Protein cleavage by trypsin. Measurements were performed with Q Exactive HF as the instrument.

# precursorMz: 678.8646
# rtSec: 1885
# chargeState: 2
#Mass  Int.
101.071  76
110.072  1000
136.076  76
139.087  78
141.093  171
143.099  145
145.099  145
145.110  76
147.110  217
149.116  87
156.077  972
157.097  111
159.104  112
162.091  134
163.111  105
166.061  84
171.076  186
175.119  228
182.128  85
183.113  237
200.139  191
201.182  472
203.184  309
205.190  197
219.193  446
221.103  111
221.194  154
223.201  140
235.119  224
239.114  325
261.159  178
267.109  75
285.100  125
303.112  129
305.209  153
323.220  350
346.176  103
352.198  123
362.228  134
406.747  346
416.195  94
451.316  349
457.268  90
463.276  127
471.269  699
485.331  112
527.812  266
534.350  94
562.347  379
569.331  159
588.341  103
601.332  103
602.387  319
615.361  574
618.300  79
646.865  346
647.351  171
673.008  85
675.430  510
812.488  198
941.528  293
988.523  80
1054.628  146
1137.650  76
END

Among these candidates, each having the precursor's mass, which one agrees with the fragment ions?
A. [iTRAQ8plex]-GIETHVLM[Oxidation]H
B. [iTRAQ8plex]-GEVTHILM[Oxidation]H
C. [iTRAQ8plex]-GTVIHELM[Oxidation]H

C, [iTRAQ8plex]-GTVIHELM[Oxidation]H.

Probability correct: 99%
Peak assignments: 110.072: Imm-H | 156.077: y1 | 239.114: y2-64 | 285.100: y2-18 | 303.112: y2 | 305.209: intact tag | 352.198: y3-64 | 362.228: b1 | 406.747: b5^2 | 416.195: y3 | 463.276: b2 | 471.269: b6^2 | 527.812: b7^2 | 534.350: a3 | 562.347: b3 | 601.332: b8^2 | 618.300: y5-64 | 646.865: precursor-64^2 | 675.430: b4 | 812.488: b5 | 941.528: b6 | 1054.628: b7 | 1137.650: b8-64